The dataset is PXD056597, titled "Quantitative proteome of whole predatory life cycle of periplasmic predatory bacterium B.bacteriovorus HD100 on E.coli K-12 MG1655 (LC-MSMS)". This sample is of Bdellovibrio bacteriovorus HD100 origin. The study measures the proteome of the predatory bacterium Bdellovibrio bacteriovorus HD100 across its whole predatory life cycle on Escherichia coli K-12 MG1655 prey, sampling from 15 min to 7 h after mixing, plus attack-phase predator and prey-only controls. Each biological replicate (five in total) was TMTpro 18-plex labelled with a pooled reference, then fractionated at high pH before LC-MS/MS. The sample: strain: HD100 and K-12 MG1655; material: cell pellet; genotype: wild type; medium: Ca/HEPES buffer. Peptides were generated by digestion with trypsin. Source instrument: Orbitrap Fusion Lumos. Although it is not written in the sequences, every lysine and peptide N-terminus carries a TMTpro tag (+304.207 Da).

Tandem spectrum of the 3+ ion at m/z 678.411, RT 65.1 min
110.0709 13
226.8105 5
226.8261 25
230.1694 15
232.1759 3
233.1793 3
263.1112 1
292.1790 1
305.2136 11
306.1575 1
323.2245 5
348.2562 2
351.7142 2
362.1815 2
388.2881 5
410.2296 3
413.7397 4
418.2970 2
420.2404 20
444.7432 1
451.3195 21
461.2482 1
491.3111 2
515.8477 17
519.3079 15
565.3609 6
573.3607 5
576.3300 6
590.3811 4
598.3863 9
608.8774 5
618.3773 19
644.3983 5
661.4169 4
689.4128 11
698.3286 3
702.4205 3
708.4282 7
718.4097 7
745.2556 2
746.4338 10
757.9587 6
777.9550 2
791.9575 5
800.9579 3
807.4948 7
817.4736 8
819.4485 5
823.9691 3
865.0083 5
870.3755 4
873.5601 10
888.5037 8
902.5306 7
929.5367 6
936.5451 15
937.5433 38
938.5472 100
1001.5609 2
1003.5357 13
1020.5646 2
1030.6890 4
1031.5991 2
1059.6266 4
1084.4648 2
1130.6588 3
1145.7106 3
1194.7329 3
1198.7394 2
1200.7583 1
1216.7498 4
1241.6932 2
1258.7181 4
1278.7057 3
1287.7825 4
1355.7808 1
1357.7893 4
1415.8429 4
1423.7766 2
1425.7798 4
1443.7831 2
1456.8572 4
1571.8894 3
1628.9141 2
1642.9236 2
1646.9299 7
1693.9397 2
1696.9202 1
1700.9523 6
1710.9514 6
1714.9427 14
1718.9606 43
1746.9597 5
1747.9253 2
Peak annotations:
451.3195: y1
598.3863: y2
1030.6890: y3
515.8477: y3^2+
1145.7106: y4
573.3607: y4^2+
1216.7498: y5
608.8774: y5^2+
1287.7825: y6
644.3983: y6^2+
1415.8429: y7
708.4282: y7^2+
757.9587: y8^2+
807.4948: y9^2+
420.2404: b1
519.3079: b2
618.3773: b3
746.4338: b4
817.4736: b5
888.5037: b6
1003.5357: b7
791.9575: b9^2+
1198.7394: y5-H2O
491.3111: a2
590.3811: a3
305.2136: whole tag
Match: DVVQAADKFK - 99%
Elemental formula: C74[13C]21H156N16[15N]6O25
Monoisotopic mass: 2032.2139 Da
Matched intensity: 32%
Cleavages seen: 9 of 9
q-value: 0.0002
Precursor neutral mass: 2032.211 Da
Order not fixed by the main ion series: none
Further peaks fit a co-eluting peptide: LNADTLVIADHNK, 3+, precursor 678.06. Ions: y2 565.3609, y3 702.4205, b5 819.4485, y6 1001.5609, b7 1031.5991